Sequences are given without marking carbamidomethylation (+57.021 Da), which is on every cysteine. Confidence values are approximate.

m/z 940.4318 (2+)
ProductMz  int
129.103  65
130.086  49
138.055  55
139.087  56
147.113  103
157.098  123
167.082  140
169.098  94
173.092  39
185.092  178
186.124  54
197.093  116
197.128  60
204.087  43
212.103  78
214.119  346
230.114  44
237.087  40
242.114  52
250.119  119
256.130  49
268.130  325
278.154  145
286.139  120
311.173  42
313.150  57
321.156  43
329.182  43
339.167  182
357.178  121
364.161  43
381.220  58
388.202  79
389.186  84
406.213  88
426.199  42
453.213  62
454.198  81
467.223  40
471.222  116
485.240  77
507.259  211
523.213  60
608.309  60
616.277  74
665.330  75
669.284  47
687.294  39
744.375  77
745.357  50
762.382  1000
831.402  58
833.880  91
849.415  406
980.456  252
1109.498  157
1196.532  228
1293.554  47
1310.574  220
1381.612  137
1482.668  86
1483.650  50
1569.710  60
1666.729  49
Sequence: VNPSTANSEMSPGTTQMK (0.99)
Modified residues: none
Formula: C75H126N22O30S2
Calculated monoisotopic mass: 1878.8452 Da
Precursor error: +2.1 ppm
Taxon: Felis catus
Precursor neutral mass: 1878.849 Da
Order not fixed by the main ion series: V1-N2
Annotation: 129.103 is y1-H2O, 130.086 is y1-NH3, 147.113 is y1, 157.098 is PS-CO internal, 167.082 is PS-H2O internal, 173.092 is TA internal, 185.092 is PS internal, 186.124 is a2, 197.093 is b2-NH3, 212.103 is NP internal, 214.119 is b2, 230.114 is TQ internal, 242.114 is SPG internal, 256.130 is PGT internal, 268.130 is PST-H2O internal, 278.154 is y2, 286.139 is PST internal, 311.173 is b3, 357.178 is PSTA internal, 388.202 is y3-H2O, 389.186 is y3-NH3, 406.213 is y3, 471.222 is PSTAN internal, 485.240 is PGTTQ internal, 507.259 is y4, 608.309 is y5, 616.277 is PGTTQM internal, 665.330 is y6, 744.375 is y7-H2O, 745.357 is y7-NH3, 762.382 is y7, 831.402 is y8-H2O, 833.880 is y16++, 849.415 is y8, 980.456 is y9, 1109.498 is y10, 1196.532 is y11, 1293.554 is y12-NH3, 1310.574 is y12, 1381.612 is y13, 1482.668 is y14

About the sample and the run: Sample organism: Felis catus. Protease: trypsin. Fragment spectra were generated by HCD and measured on Q Exactive HF.